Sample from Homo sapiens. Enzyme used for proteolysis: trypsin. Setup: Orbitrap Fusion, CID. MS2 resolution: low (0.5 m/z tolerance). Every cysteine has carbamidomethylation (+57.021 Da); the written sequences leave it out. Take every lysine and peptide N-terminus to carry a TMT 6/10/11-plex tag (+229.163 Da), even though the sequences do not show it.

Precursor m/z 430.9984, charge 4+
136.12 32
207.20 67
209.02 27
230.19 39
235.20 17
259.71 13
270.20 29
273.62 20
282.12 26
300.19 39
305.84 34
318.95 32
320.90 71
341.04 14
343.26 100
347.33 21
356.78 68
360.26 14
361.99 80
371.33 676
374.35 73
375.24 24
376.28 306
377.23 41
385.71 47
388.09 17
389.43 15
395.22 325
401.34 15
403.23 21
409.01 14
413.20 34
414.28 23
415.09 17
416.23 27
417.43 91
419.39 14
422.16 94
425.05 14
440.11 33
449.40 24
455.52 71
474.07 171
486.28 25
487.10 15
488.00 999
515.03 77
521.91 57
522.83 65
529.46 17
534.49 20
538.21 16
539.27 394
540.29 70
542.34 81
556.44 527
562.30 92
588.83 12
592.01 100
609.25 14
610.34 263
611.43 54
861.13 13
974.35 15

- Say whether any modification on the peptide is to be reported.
  The answer is no.

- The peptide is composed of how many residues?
  10 residues.

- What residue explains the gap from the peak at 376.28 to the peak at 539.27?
  gap=162.99; residue=tyrosine (Y); residue mass=163.06

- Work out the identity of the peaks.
  - y1 +K, 376.28
- y2 +Y, 539.27
- y2 2+, 270.20
- y3 +A, 610.34
- y4 2+ +H, 374.35
- y7 2+ +PAI, 515.03
- b3 2+ +RCF, 347.33
- b6 2+ +PAI, 488.00
- b7 2+ +H, 556.44
- b7 3+, 371.33
- b8 2+ +A, 592.01
- b8 3+, 395.22
- b5-H2O 2+ or y5-NH3 2+, 422.16
- Imm-Y, 136.12
- y1 iso1, 377.23
- y2 iso1, 540.29
- y3 iso1, 611.43

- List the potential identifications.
  #1 RCFPAIHAYK (confidence 99%)

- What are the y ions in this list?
  y1, y2, y3, y4 and y7.

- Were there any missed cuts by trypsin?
  1 missed, following R1.

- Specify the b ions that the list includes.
  b3, b6, b7 and b8.

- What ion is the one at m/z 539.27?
  m/z: 539.27 | Ion: y2 | Description: the last 2 residues (YK), charge 1+